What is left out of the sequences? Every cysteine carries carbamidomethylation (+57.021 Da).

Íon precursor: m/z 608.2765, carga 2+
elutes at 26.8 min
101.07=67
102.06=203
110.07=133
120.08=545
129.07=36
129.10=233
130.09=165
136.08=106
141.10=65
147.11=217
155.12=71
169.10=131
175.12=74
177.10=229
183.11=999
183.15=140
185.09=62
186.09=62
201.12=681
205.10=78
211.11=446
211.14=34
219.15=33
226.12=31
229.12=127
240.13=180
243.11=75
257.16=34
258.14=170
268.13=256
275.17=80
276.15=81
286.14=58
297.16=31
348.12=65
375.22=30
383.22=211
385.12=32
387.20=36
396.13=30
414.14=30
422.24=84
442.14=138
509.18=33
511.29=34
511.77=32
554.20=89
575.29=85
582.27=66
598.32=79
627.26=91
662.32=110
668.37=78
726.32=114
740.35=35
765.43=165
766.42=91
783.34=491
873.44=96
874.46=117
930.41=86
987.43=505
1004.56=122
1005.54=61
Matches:
1) (+42.01)-SVGFGGSCFQK, firm
Chemical formula: C53H78N14O17S; Calculated monoisotopic mass: 1214.5390 Da; Mass error: -0.5 ppm; Matched intensity: 54%; Source protein: UDP-glucose 6-dehydrogenase (UGDH, O60701); Position in protein: 269-279; Organism: Homo sapiens; Stretches of unproven order: S1-V2, G6-S7
Fragment ions:
101.07=67 <Imm-Q>
102.06=203 <a1>
110.07=133 <none>
120.08=545 <Imm-F>
129.07=36 <none>
129.10=233 <y1-H2O>
130.09=165 <y1-NH3>
136.08=106 <none>
141.10=65 <none>
147.11=217 <y1>
155.12=71 <none>
169.10=131 <none>
175.12=74 <none>
177.10=229 <internal GF-CO>
183.11=999 <none>
183.15=140 <none>
185.09=62 <none>
186.09=62 <none>
201.12=681 <a2>
205.10=78 <internal GF>
211.11=446 <b2-H2O>
211.14=34 <none>
219.15=33 <none>
226.12=31 <none>
229.12=127 <b2>
240.13=180 <none>
243.11=75 <none>
257.16=34 <y2-H2O>
258.14=170 <a3>
268.13=256 <b3-H2O>
275.17=80 <y2>
276.15=81 <none>
286.14=58 <b3>
297.16=31 <none>
348.12=65 <none>
375.22=30 <none>
383.22=211 <none>
385.12=32 <none>
387.20=36 <none>
396.13=30 <none>
414.14=30 <none>
422.24=84 <y3>
442.14=138 <none>
509.18=33 <none>
511.29=34 <none>
511.77=32 <none>
554.20=89 <none>
575.29=85 <none>
582.27=66 <y4>
598.32=79 <none>
627.26=91 <none>
662.32=110 <none>
668.37=78 <none>
726.32=114 <y6>
740.35=35 <none>
765.43=165 <none>
766.42=91 <none>
783.34=491 <y7>
873.44=96 <none>
874.46=117 <none>
930.41=86 <y8>
987.43=505 <y9>
1004.56=122 <none>
1005.54=61 <none>

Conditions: organism=Homo sapiens. Conditions of this sample: run type: fraction series; strain: MHCC97H; material: cells; health: hepatocellular carcinoma; method: Q Exactive, data-dependent LC-MS/MS. Spectra were acquired by HCD fragmentation.